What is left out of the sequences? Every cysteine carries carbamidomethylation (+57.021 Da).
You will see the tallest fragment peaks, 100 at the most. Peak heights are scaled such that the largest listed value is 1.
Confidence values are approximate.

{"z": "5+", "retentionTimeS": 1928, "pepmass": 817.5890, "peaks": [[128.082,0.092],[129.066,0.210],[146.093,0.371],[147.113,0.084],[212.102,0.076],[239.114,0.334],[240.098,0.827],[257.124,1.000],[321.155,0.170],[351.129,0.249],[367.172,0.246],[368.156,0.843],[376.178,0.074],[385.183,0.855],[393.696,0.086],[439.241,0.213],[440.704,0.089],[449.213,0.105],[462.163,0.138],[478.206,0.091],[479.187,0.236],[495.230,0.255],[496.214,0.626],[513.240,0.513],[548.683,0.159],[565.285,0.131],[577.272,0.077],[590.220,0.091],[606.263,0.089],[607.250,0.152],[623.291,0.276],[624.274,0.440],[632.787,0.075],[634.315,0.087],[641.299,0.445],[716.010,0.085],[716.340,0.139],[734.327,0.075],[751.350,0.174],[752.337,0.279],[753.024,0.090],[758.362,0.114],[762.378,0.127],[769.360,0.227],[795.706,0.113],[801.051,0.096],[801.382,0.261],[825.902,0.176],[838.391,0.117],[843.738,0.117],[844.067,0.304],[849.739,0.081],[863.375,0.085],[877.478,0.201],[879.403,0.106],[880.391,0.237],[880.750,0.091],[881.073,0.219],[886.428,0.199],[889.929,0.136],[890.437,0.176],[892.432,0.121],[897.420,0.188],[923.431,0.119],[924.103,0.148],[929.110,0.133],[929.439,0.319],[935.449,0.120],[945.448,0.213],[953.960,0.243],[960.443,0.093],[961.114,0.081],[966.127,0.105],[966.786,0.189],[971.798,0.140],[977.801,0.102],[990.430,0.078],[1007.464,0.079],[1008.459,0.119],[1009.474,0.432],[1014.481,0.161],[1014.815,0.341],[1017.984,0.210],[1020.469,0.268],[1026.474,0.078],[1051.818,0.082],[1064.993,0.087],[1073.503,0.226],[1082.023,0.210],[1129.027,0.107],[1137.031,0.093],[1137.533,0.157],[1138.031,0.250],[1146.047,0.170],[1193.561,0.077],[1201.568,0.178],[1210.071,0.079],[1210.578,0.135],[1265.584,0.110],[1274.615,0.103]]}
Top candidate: QQQQQQQQQQQQQQQQQQQQQQHHDLRMMAQK (confidence 0.99)
Mods: none
Formula: C162H263N63O58S2
Theoretical neutral mass: 4082.9008 Da
Precursor error: +1.9 ppm
Intensity explained: 61%
Measured neutral mass: 4082.909 Da
Identified fragments: 257.124 (b2), 385.183 (b3), 368.156 (b3-NH3), 240.098 (b2-NH3), 496.214 (b4-NH3), 513.240 (b4), 641.299 (b5), 624.274 (b5-NH3), 1009.474 (y16-NH3²⁺), 239.114 (b2-H2O), 752.337 (b6-NH3), 623.291 (b5-H2O), 495.230 (b4-H2O), 1138.031 (y18-NH3²⁺ iso1), 367.172 (b3-H2O), 953.960 (y15²⁺), 880.391 (b7-NH3), 769.360 (b6), 1073.503 (y17-NH3²⁺), 439.241 (y7²⁺), 945.448 (y15-NH3²⁺), 1017.984 (y16²⁺), 1082.023 (y17²⁺), 877.478 (y7), 897.420 (b7), 1201.568 (y19-NH3²⁺), 825.902 (y13²⁺), 890.437 (y14²⁺ iso1), 751.350 (b6-H2O), 1146.047 (y18²⁺), 1137.533 (y18-NH3²⁺), 889.929 (y14²⁺), 1210.578 (y19²⁺ iso1), 565.285 (y9²⁺), 892.432 (y21³⁺), 1008.459 (b8-NH3), 1265.584 (y20-NH3²⁺), 879.403 (b7-H2O), 977.801 (y23³⁺), 1137.031 (y18-H2O²⁺), 147.113 (y1), 849.739 (y20³⁺), 1210.071 (y19²⁺), 1007.464 (b8-H2O)

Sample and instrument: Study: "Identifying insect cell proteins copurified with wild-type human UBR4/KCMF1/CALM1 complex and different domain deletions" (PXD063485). The sample material stems from Trichoplusia ni. Experimental condition: strain: High Five cells; material: purified recombinant human UBR4/KCMF1/CALM1 complex with copurified insect proteins; extract: HisTrap affinity and size-exclusion purification. The enzyme used for digestion was trypsin. Setup: Orbitrap Exploris 480, HCD.